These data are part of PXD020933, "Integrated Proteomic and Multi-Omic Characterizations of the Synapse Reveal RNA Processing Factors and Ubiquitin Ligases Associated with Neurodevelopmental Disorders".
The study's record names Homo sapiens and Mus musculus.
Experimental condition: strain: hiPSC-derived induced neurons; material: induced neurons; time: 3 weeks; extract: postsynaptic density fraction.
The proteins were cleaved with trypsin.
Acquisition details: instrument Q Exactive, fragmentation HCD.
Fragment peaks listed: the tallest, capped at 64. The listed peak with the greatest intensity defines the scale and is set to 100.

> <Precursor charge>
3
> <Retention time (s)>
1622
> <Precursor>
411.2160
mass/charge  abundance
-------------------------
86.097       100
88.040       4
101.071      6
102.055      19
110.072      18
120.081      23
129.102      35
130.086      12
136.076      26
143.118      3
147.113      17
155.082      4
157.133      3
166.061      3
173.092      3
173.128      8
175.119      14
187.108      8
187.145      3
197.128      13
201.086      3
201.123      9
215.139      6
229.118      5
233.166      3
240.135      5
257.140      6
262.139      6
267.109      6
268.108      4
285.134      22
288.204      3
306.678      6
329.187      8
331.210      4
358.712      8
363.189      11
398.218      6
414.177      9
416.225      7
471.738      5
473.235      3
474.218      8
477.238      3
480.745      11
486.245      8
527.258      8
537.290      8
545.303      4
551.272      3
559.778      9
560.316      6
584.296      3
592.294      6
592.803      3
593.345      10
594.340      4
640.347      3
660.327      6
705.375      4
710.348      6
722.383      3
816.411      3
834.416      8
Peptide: IFHELTQTDK
Estimated confidence: 99%
Elemental formula: C55H86N14O18
Theoretical neutral mass: 1230.6245 Da
Explained intensity: 66%
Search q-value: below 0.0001
Peak identities: 147.113 = y1 | 262.139 = y2 | 363.189 = y3 | 592.294 = y5 | 705.375 = y6 | 834.416 = y7 | 486.245 = y8^2+ | 559.778 = y9^2+ | 398.218 = b3 | 527.258 = b4 | 640.347 = b5 | 129.102 = y1-H2O | 130.086 = y1-NH3 | 173.092 = y3-H2O^2+ | 473.235 = y4-H2O | 474.218 = y4-NH3 | 816.411 = y7-H2O | 551.272 = y9-NH3^2+ | 477.238 = b8-NH3^2+ | 233.166 = a2 | 187.145 = internal LT-CO | 197.128 = internal LT-H2O | 215.139 = internal LT | 257.140 = internal FH-CO | 267.109 = internal HE | 285.134 = internal FH | 414.177 = internal FHE | 86.097 = imm L/I | 88.040 = imm D | 101.071 = imm Q | 102.055 = imm E | 110.072 = imm H | 120.081 = imm F